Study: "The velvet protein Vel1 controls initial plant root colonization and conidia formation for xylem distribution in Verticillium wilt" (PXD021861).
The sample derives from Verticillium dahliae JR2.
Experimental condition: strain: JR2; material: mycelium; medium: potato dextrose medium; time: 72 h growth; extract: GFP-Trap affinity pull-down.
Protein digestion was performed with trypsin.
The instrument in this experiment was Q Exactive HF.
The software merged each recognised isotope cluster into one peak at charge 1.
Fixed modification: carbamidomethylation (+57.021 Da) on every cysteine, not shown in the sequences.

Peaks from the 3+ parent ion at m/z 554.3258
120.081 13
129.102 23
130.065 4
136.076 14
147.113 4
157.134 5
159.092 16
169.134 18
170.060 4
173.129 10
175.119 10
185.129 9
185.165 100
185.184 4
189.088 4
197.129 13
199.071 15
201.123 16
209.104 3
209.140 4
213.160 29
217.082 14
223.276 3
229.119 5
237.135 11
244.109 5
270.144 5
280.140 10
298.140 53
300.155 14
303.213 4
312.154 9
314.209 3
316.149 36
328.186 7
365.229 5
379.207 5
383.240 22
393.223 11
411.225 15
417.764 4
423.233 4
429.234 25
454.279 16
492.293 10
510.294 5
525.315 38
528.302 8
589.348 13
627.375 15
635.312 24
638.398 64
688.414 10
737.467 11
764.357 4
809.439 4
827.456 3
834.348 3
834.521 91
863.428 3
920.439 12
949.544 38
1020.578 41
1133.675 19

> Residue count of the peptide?
16 residues long.

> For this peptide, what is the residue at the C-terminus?
Lysine (K)

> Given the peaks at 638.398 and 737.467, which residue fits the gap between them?
Between the peaks lies a gap of 99.069, matching valine (V), for which the residue mass is 99.068.

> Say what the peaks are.
129.10: y1-H2O, 147.11: y1, 157.13: int(LA-CO), 169.13: int(PV-CO), 173.13: int(TV-CO), 185.13: int(LA), 185.17: a2, 189.09: int(DT-CO), 197.13: int(PV), 199.07: int(DT-H2O), 201.12: int(TV), 209.10: int(AH), 209.14: int(HV-CO), 213.16: b2, 217.08: int(DT), 229.12: int(ID), 237.14: int(HV), 280.14: int(AAH), 298.14: int(DTV-H2O), 300.16: int(LAD), 312.15: int(DPV), 314.21: int(TVL), 316.15: int(DTV), 328.19: b3, 365.23: y3-H2O, 379.21: int(AAHV), 383.24: y3, 393.22: int(IAAH), 411.23: b4-H2O, 417.76: y8^2, 429.23: b4, 454.28: y4, 510.29: b5-H2O, 525.32: y5, 528.30: b5, 589.35: int(PVIAAH), 638.40: y6, 737.47: y7, 809.44: b8-H2O, 827.46: b8, 834.52: y8, 949.54: y9, 1020.58: y10, 1133.68: y11

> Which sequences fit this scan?
VIDTVLADPVIAAHVK [0.99]

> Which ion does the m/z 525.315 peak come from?
The identity of the m/z 525.315 peak is y5: the last 5 residues (AAHVK), charge 1+.

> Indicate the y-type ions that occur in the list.
y1, y3, y4, y5, y6, y7, y8, y9, y10 and y11.